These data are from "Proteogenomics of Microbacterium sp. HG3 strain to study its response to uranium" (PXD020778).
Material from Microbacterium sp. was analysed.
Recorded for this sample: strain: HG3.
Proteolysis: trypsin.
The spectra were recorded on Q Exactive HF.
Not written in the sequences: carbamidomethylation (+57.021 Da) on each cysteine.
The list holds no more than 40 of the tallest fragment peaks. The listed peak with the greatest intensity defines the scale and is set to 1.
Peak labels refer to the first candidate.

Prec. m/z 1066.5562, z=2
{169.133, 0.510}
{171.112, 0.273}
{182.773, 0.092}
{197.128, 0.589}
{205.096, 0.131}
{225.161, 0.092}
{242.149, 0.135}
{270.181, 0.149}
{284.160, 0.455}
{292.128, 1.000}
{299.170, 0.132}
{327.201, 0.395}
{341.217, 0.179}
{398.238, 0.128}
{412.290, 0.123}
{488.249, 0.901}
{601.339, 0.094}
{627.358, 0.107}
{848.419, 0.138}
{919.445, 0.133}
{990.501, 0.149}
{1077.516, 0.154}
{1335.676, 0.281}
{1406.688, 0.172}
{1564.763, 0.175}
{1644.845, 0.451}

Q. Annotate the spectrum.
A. y1 +W at 205.10, y2 +S at 292.13, y4 +PV at 488.25, y5 +L at 601.34, y13 at 1406.69, y15 +SA at 1564.76, b2 +AV at 171.11, b3 +V at 270.18, b4 +G at 327.20, b17 at 1644.85, internal-PV-28 at 169.13, internal-PV at 197.13, internal-LQ at 242.15, internal-PVS at 284.16, internal-GLQ at 299.17, internal-VGLQ at 398.24

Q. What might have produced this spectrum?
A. AVVGLQSAAGYEEGKALPVSW
Confidence: 99%

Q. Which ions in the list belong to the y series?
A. y1, y2, y4, y5, y13 and y15.

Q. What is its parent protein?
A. GMP reductase (guaB1, A0AAJ5V6T2, Microbacterium maritypicum), residues 464 to 484; it is shared, with other genes numbering 1.

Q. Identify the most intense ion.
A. The identity of the m/z 292.128 peak is y2: the last 2 residues (SW), charge 1+.